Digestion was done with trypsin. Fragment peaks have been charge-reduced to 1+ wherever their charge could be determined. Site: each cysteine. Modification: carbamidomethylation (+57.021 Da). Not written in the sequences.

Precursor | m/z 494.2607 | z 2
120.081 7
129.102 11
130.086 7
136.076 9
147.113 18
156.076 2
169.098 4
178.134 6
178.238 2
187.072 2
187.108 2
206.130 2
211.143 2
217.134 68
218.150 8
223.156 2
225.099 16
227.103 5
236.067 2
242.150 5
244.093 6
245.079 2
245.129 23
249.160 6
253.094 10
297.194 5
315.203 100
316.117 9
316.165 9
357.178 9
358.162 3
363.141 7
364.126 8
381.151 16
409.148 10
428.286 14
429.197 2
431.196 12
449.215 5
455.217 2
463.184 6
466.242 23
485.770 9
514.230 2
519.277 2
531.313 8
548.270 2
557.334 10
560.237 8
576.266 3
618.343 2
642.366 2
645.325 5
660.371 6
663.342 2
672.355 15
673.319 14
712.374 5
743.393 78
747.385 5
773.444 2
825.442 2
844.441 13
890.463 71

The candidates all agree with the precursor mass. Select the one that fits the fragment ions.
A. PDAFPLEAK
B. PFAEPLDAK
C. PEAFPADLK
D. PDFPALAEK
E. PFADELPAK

Candidate E: PFADELPAK. Totals of matched b and y ions: 5 for A, 7 for B, 3 for C, 4 for D and 13 for E.

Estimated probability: 0.99
Interpreted peaks:
147.113	y1
218.150	y2
315.203	y3
428.286	y4
557.334	y5
672.355	y6
743.393	y7
890.463	y8
245.129	b2
316.165	b3
431.196	b4
560.237	b5
673.319	b6
129.102	y1-H2O
130.086	y1-NH3
297.194	y3-H2O
206.130	y4-NH3²⁺
217.134	a2
645.325	a6
169.098	internal-PA
187.072	internal-AD
211.143	internal-LP
245.079	internal-DE
316.117	internal-ADE
358.162	internal-DEL
429.197	internal-ADEL
455.217	internal-DELP
463.184	internal-FADE
120.081	imm(F)